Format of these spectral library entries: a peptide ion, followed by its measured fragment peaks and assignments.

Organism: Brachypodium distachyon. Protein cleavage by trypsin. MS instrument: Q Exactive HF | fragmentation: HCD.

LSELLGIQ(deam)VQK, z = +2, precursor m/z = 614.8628
[118.07:100]
[120.08:33]
[129.07:6]
[129.10:38] y1-H2O
[130.09:23] y1-NH3
[131.12:5]
[136.08:24]
[141.10:11]
[143.12:9]
[147.11:45] y1
[157.13:5]
[162.09:6]
[163.09:10]
[169.10:13]
[171.11:9]
[173.13:27] a2
[175.09:6]
[175.12:9]
[183.11:28] b2-H2O
[183.15:7]
[185.16:6]
[187.14:7]
[189.09:6]
[197.13:6]
[199.07:9]
[199.18:6]
[200.14:7]
[201.12:26] b2
[207.11:95]
[211.14:5]
[215.14:14]
[217.08:13]
[218.15:12]
[227.17:7]
[228.13:8]
[234.15:5]
[235.11:18]
[240.14:6]
[243.13:14]
[246.13:14]
[249.16:10]
[256.17:5]
[257.16:6] y2-H2O
[258.15:13] y2-NH3
[272.07:5]
[274.12:40]
[275.17:13] y2
[282.18:10]
[284.20:5] internal LLG
[290.08:6]
[299.17:14]
[300.16:7] internal GIQ(deam)
[302.65:27]
[312.16:49] b3-H2O
[317.22:17]
[330.17:55] b3
[331.17:8]
[340.19:5]
[365.22:23]
[373.19:23]
[374.24:6] y3
[398.23:8]
[399.23:7] internal GIQ(deam)V
[401.11:4]
[403.16:6]
[413.24:5] internal ELLG
[415.26:7] a4
[425.24:9] b4-H2O
[443.25:16] b4
[446.26:10]
[464.29:7]
[477.29:6]
[486.26:5] y4-NH3
[503.28:16] y4
[514.20:5]
[527.28:5]
[528.34:5]
[559.31:15]
[575.26:8]
[577.37:8]
[595.35:5] b6-H2O
[602.29:6]
[643.05:4]
[656.40:47]
[672.40:11]
[673.39:70] y6
[706.41:5]
[718.93:7]
[785.48:11]
[786.48:37] y7
[840.47:8]
[858.48:20]
[866.44:12]
[899.55:13] y8
[957.54:20]
[995.48:13]
[1028.60:14] y9
[1068.57:7]
[1085.60:19]
[1115.62:11]
Match confidence: almost certain

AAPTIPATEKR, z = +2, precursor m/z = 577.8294
[110.07:8]
[115.09:8] a2
[116.07:3]
[120.08:9]
[127.05:11]
[129.10:37]
[130.09:6]
[136.08:29]
[141.10:3]
[143.08:4] b2
[144.08:13]
[147.11:9]
[154.06:3]
[155.05:8]
[155.08:3]
[158.09:6] y1-NH3
[169.10:3]
[171.11:8]
[172.07:23]
[175.12:44] y1
[181.10:29]
[185.16:4]
[186.12:5]
[199.11:21]
[201.09:3]
[211.14:3]
[213.09:3]
[213.16:3]
[214.82:4]
[216.10:3]
[216.13:4]
[224.07:4]
[226.12:3]
[226.15:10]
[230.08:4]
[240.13:3] b3
[241.08:5]
[244.17:8]
[252.06:7]
[252.13:3]
[254.16:2]
[259.09:2]
[266.19:3]
[269.09:10]
[271.18:4]
[284.20:3]
[286.11:4]
[288.20:27]
[294.18:19] internal PTI-H2O
[297.08:4]
[302.64:5]
[303.21:8] y2
[312.19:6] internal PTI
[323.17:12] b4-H2O
[341.18:4] b4
[351.20:7] y6(2+)
[367.09:4]
[384.11:4]
[399.24:4]
[406.10:3]
[407.09:3]
[407.74:3] y7(2+)
[408.25:3]
[417.25:18]
[424.11:3]
[436.26:6] b5-H2O
[463.76:3]
[469.31:3]
[506.79:18] y9(2+)
[514.26:3]
[532.27:30]
[541.17:3]
[560.25:3]
[568.31:3]
[604.34:3] y5
[694.46:3]
[695.33:9]
[696.34:11]
[701.39:100] y6
[736.90:4]
[737.39:3]
[752.36:20]
[753.36:34]
[814.48:9] y7
[815.47:3]
[826.37:4]
[850.37:3]
[867.38:12]
[868.39:25]
[915.52:10] y8
[925.50:3]
[965.40:5]
[981.43:3]
[982.43:12]
[1012.58:7] y9
[1022.43:5]
[1032.41:5]
[1039.45:6]
[1048.43:4]
[1049.44:21]
Match confidence: almost certain

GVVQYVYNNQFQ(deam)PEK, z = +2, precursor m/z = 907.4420
[110.07:7]
[117.10:8]
[120.08:8] Imm-F
[129.10:27] a2
[129.11:4]
[130.09:7] y1-NH3
[136.08:9] Imm-Y
[147.11:15] y1
[157.10:15] b2
[158.09:3]
[159.09:7]
[159.11:6]
[173.09:3]
[175.12:25]
[185.16:10]
[187.11:3]
[199.11:4]
[211.11:5]
[211.14:9]
[213.16:6]
[217.08:4]
[219.15:6]
[227.10:6]
[228.13:39]
[235.14:4]
[240.14:4]
[244.16:3]
[245.13:6]
[246.13:3]
[246.18:4]
[247.14:9]
[256.17:20] b3
[264.14:7]
[273.19:4]
[276.16:3] y2
[289.13:4]
[292.13:7]
[302.64:14]
[312.13:5]
[320.16:6]
[355.20:5] y3-H2O
[358.14:6]
[373.21:45] y3
[374.16:3]
[376.18:6]
[384.22:5] b4
[391.19:11]
[403.20:4]
[417.22:5]
[419.23:4]
[431.19:8]
[448.22:4]
[484.24:10] y4-H2O
[502.26:15] y4
[519.29:4] a5
[530.27:4] b5-NH3
[533.25:21]
[547.29:10] b5
[550.28:9]
[551.27:3]
[556.25:3]
[565.30:4]
[584.25:4]
[602.25:3]
[646.35:4] b6
[649.32:7] y5
[658.81:17]
[694.32:16]
[777.38:3] y6
[778.41:4]
[781.38:4]
[788.38:8]
[789.38:3]
[793.36:5]
[796.33:3]
[802.33:3]
[844.37:4]
[845.36:9]
[861.40:100]
[890.38:15]
[891.40:14]
[901.46:7]
[921.39:5]
[950.45:3]
[972.51:12]
[1005.47:12] y8
[1034.48:5]
[1047.51:20]
[1071.58:4]
[1116.05:4]
[1128.60:10]
[1163.52:3]
[1168.52:29] y9
[1170.50:4]
[1257.63:6]
[1267.60:17] y10
[1430.66:16] y11
[1432.64:5]
[1541.68:4] y12-NH3
[1601.77:4]
Match confidence: almost certain

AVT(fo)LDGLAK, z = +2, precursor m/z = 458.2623
[110.07:22]
[112.09:3]
[115.09:4]
[118.07:8]
[120.08:26]
[127.09:3]
[129.10:54] y1-H2O
[129.11:3]
[130.07:3]
[130.09:10] y1-NH3
[136.08:40]
[136.09:2]
[141.07:3]
[143.12:100] a2
[143.13:3]
[147.11:16] y1
[155.08:2]
[158.06:5]
[158.09:7]
[159.08:8]
[159.09:3]
[169.13:3]
[171.11:27] b2
[173.07:4]
[173.09:3]
[173.13:3]
[175.09:19]
[175.12:25]
[183.11:6]
[183.15:19]
[185.16:6]
[187.07:9]
[191.12:3]
[197.13:9]
[198.09:3]
[199.18:7]
[200.14:4] y2-H2O
[201.12:7] y2-NH3
[211.14:4]
[213.09:10]
[213.16:8]
[215.14:3]
[215.38:5]
[215.91:10]
[215.94:8]
[218.15:14] y2
[225.12:5]
[226.12:3]
[227.18:2]
[228.13:7]
[233.16:3]
[242.15:2] internal GLA
[243.13:3]
[246.13:3]
[249.16:13]
[253.17:5]
[254.15:4]
[257.20:2]
[258.14:3]
[274.12:15]
[275.21:10]
[286.14:6] internal LDG
[288.20:34]
[290.12:4]
[300.16:5] b3
[302.63:4]
[302.67:3]
[340.15:4]
[340.19:2]
[360.16:5]
[373.19:8]
[388.25:12] y4
[389.19:11]
[389.24:3]
[397.17:22]
[414.25:3]
[430.28:6]
[445.32:7]
[482.26:3]
[502.30:3]
[503.29:9] y5
[510.26:6] b5-H2O
[512.32:3]
[555.36:3]
[556.34:4]
[573.25:4]
[573.34:5]
[574.35:19]
[591.26:19]
[616.37:6] y6
[627.35:23]
[637.30:4]
[645.35:3]
[687.43:4]
[691.32:5]
[727.40:38] y7-H2O
[729.43:3]
[745.41:7] y7
[784.49:4]
[844.48:2] y8
Match confidence: highly likely